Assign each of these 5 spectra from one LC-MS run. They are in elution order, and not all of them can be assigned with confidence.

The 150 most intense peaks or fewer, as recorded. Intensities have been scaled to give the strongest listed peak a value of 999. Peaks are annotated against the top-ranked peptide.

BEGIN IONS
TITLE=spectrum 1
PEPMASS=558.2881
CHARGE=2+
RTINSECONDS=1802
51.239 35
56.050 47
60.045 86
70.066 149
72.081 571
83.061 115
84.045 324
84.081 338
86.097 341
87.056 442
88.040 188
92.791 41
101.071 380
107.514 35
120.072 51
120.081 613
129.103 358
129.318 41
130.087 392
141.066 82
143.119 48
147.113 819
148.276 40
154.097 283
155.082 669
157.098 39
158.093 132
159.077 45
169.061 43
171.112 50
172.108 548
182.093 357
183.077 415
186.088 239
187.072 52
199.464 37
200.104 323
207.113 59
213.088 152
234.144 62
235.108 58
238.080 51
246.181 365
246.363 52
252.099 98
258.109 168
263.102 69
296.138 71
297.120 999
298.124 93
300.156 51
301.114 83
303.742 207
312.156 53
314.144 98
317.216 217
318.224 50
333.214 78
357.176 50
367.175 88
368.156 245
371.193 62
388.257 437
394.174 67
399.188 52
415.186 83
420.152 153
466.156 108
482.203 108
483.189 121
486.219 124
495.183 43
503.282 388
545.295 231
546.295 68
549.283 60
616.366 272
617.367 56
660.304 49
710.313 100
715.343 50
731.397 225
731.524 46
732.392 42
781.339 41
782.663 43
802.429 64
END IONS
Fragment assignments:
- 72.081: immonium V
- 84.045: immonium Q-NH3
- 84.081: immonium K-NH3
- 86.097: immonium L/I
- 87.056: immonium N
- 88.040: immonium D
- 101.071: a1
- 129.103: y1-H2O
- 130.087: y1-NH3
- 143.119: int(AV-CO)
- 147.113: y1
- 158.093: int(AN-CO)
- 159.077: int(AD-CO)
- 171.112: int(AV)
- 172.108: a2
- 182.093: b2-H2O
- 183.077: b2-NH3
- 186.088: int(AN)
- 187.072: int(AD)
- 200.104: b2
- 246.181: y2
- 258.109: int(DAA)
- 296.138: b3-H2O
- 297.120: b3-NH3
- 298.124: b3-NH3 13C
- 300.156: int(ADI)
- 301.114: int(NAD)
- 314.144: b3
- 317.216: y3
- 357.176: int(DAAV)
- 367.175: b4-H2O
- 368.156: b4-NH3
- 371.193: int(IDAA)
- 388.257: y4
- 482.203: b5-H2O
- 483.189: b5-NH3
- 503.282: y5
- 549.283: p-H2O^2+
- 616.366: y6
- 617.367: y6 13C
- 710.313: b7-H2O
- 731.397: y7
- 781.339: b8-H2O
- 802.429: y8
Sequence: QANADIDAAVK
Certainty: near certain
Not ruled out: none
PTMs: none
Error: -0.2 ppm
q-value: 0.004
Organism: Fructobacillus tropaeoli

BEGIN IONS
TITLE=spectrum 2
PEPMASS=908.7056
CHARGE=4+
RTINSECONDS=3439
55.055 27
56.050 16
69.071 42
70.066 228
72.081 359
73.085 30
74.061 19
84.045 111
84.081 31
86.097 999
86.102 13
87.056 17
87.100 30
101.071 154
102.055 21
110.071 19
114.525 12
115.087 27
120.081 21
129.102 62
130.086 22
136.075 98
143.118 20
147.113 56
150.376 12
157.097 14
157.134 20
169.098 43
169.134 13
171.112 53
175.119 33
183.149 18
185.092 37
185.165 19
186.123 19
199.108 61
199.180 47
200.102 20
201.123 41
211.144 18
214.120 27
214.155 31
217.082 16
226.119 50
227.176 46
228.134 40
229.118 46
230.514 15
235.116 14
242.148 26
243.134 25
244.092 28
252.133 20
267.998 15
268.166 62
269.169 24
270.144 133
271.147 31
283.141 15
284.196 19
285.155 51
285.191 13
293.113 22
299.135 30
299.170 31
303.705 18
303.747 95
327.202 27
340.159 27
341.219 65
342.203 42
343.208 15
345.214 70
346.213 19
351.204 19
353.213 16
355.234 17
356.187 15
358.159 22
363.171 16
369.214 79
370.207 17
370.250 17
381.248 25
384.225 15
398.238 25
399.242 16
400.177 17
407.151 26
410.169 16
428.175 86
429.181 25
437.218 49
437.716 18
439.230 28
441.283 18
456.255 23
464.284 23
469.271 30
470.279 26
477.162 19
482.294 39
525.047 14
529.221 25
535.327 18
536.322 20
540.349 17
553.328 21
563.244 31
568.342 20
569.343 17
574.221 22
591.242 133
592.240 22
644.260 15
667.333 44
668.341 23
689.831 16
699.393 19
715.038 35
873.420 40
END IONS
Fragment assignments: none made
Sequence: none found

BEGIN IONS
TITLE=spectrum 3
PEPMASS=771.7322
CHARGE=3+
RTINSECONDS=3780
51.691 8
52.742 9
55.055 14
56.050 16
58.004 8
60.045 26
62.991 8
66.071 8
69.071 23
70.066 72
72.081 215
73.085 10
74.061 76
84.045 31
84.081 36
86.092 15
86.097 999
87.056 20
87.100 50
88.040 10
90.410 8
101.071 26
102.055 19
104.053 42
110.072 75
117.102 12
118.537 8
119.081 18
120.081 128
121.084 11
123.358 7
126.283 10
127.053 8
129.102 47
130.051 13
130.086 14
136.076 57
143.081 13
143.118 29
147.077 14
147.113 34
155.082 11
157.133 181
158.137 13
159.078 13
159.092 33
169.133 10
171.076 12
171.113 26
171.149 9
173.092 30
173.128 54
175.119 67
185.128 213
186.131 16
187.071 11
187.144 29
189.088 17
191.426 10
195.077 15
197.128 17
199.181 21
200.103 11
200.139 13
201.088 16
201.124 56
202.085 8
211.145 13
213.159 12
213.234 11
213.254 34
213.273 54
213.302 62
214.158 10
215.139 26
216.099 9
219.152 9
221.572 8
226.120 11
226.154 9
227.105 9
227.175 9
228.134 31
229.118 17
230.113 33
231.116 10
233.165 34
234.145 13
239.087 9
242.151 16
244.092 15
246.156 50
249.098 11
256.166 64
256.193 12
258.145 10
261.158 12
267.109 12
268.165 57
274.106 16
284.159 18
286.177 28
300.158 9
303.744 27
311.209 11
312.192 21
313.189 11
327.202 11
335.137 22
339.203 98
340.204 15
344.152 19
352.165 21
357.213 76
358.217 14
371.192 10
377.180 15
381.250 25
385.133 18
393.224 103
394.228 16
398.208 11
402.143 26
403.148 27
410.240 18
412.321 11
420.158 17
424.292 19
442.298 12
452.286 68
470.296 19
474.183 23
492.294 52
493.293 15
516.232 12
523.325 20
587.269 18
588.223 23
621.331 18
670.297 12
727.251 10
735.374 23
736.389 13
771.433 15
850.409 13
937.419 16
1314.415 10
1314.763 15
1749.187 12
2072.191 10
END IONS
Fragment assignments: none made
Sequence: no peptide assigned

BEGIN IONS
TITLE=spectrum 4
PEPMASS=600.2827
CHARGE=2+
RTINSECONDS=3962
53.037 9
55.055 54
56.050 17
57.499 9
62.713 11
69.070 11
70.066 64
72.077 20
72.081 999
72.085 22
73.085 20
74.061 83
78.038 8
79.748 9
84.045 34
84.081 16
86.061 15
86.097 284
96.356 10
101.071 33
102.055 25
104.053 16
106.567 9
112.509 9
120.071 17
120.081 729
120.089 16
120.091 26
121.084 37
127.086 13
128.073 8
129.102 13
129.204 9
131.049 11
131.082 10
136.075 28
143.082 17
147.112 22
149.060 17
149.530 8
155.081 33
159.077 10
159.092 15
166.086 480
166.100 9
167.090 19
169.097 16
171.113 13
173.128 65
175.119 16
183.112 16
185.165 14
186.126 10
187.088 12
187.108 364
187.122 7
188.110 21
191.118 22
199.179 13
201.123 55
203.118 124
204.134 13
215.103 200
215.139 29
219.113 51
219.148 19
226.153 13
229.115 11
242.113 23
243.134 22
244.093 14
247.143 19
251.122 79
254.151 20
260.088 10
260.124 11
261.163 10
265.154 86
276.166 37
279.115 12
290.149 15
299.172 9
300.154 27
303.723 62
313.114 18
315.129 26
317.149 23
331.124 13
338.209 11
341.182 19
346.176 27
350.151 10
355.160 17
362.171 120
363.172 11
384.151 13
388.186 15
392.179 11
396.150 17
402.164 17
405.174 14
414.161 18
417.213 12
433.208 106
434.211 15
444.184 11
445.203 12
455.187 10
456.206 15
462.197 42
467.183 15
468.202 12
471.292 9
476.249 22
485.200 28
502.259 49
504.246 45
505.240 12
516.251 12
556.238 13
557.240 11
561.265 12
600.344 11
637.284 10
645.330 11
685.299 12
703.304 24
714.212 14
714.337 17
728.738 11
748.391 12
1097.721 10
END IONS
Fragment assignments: none made
Sequence: unassigned

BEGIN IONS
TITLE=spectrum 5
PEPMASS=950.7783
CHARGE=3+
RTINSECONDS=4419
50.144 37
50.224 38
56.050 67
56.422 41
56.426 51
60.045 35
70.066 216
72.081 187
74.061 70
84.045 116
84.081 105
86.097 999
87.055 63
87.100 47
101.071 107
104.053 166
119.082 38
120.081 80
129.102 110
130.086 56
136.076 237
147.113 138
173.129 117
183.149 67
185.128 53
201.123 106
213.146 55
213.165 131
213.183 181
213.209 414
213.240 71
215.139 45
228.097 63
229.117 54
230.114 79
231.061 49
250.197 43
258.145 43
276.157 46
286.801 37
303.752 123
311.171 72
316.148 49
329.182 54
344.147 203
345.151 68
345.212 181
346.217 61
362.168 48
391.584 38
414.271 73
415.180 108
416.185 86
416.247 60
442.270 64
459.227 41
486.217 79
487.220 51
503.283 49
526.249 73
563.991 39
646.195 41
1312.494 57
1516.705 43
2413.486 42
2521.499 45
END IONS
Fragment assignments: none made
Sequence: none found

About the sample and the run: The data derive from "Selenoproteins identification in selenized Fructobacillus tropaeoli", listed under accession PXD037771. Origin (species): Fructobacillus tropaeoli. Sample conditions: strain: CRL 2034; material: cell-free extract; medium: MRSf; time: 24 h growth; extract: size-exclusion chromatography selenium peak fraction, trypsin digest. The enzyme used for digestion was trypsin. Fragmentation by HCD; spectra measured on Q Exactive HF.